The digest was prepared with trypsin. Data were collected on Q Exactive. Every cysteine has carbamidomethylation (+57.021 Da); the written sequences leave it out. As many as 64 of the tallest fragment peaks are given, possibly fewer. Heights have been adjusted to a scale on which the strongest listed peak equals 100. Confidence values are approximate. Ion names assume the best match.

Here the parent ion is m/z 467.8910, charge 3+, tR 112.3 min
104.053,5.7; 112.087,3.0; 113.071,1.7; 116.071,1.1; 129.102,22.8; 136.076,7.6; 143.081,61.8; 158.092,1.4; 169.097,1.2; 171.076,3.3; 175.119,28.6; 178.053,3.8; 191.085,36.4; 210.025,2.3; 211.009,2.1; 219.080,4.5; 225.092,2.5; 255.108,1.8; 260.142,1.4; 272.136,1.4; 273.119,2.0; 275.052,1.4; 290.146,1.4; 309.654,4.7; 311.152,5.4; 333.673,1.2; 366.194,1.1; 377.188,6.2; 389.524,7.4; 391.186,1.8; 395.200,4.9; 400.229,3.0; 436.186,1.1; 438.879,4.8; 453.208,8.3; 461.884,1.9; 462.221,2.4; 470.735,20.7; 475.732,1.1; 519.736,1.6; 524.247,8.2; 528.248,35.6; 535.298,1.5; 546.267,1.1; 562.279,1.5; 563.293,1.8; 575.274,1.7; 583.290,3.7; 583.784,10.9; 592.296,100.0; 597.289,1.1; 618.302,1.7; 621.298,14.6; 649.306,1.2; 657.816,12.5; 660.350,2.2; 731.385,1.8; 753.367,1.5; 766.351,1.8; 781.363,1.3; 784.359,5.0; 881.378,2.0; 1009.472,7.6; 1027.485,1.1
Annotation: 175.119 is y1 +R, 290.146 is y2 +D, 453.208 is y3 +Y, 524.247 is y4 +A, 621.298 is y5 +P, 311.152 is y5(2+), 784.359 is y6 +Y, 470.735 is y7(2+) +R, 528.248 is y8(2+) +D, 592.296 is y9(2+) +K, 395.200 is y9(3+), 657.816 is y10(2+) +M, 438.879 is y10(3+), 219.080 is b2 +SM, 618.302 is b5 +KDR, 309.654 is b5(2+), 781.363 is b6 +Y, 391.186 is b6(2+), 158.092 is y1-NH3, 272.136 is y2-H2O, 273.119 is y2-NH3, 436.186 is y3-NH3, 766.351 is y6-H2O, 519.736 is y8-NH3(2+), 583.290 is y9-H2O(2+), 583.784 is y9-NH3(2+), 649.306 is y10-NH3(2+), 191.085 is a2, 753.367 is a6, 461.884 is parent-H2O(3+), 169.097 is internal-PA, 260.142 is internal-MK, 400.229 is internal-KDR, 563.293 is internal-KDRY, 104.053 is M immonium, 112.087 is R-NH3 immonium, 136.076 is Y immonium, 462.221 is parent-H2O(3+) iso1
Putative peptide: SMKDRYPAYDR (confidence 0.99)
PTMs: none | Share of listed intensity explained: 71% | Cleavages seen: 10 of 10 | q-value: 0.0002